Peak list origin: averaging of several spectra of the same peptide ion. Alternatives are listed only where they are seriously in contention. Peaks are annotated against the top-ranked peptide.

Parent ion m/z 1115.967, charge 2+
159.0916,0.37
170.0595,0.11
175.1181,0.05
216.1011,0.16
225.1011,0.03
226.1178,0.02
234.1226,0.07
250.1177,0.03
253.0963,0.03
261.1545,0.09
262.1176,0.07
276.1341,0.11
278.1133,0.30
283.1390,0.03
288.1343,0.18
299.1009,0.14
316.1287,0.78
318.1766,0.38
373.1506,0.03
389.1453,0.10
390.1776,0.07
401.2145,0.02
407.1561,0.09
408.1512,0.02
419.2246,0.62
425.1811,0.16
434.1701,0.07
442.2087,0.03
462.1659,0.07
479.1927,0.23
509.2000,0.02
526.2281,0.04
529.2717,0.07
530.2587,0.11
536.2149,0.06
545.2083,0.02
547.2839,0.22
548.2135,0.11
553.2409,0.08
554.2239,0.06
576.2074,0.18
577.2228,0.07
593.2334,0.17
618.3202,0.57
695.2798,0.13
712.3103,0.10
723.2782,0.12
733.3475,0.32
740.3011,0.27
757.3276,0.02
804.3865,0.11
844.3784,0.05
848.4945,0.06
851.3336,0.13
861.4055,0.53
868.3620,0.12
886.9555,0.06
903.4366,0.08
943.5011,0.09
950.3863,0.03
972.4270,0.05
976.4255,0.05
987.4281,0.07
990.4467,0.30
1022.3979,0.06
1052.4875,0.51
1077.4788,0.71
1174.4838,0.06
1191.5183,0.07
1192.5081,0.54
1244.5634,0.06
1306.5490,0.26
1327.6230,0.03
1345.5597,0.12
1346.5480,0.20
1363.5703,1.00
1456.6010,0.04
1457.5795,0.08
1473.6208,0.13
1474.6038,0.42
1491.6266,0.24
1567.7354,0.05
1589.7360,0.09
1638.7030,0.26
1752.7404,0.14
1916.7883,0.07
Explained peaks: 159.09 = immonium W, 234.12 = int NF-CO, 250.12 = int YN-CO, 261.15 = y_2, 262.12 = int NF, 276.13 = int FQ, 278.11 = int YN, 288.13 = a_2, 316.13 = b_2, 318.18 = y_3, 389.15 = int EYN-H2O, 390.18 = int NFQ, 401.21 = y_4-H2O, 407.16 = int EYN, 419.22 = y_4, 425.18 = int YNF, 479.19 = b_3, 529.27 = y_5-H2O, 530.26 = y_5-NH3, 547.28 = y_5, 553.24 = int YNFQ, 554.22 = int EYNF, 576.21 = b_4-NH3, 593.23 = b_4, 618.32 = y_6, 712.31 = a_5, 723.28 = b_5-NH3, 733.35 = y_7, 740.30 = b_5, 804.39 = y_8, 844.38 = y_9-NH3, 851.33 = b_6-NH3, 861.41 = y_9, 868.36 = b_6, 990.45 = y_10, 1022.40 = b_8-NH3, 1077.48 = y_11, 1192.51 = y_12, 1306.55 = y_13, 1345.56 = y_14-H2O, 1346.55 = y_14-NH3, 1363.57 = y_14, 1473.62 = y_15-H2O, 1474.60 = y_15-NH3, 1491.63 = y_15, 1638.70 = y_16, 1752.74 = y_17
Top candidate: WEYNFQGNN(+0.98)SEGADAQTGNK [leaning, 75%]; WEYNFQGN(+0.98)NSEGADAQTGNK [doubtful, 20%]
The doubt is over which residue is modified.
From protein: Outer membrane porin F (ompF, P02931)

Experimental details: Sampled organism(s): Escherichia coli. Precursors were fragmented using HCD.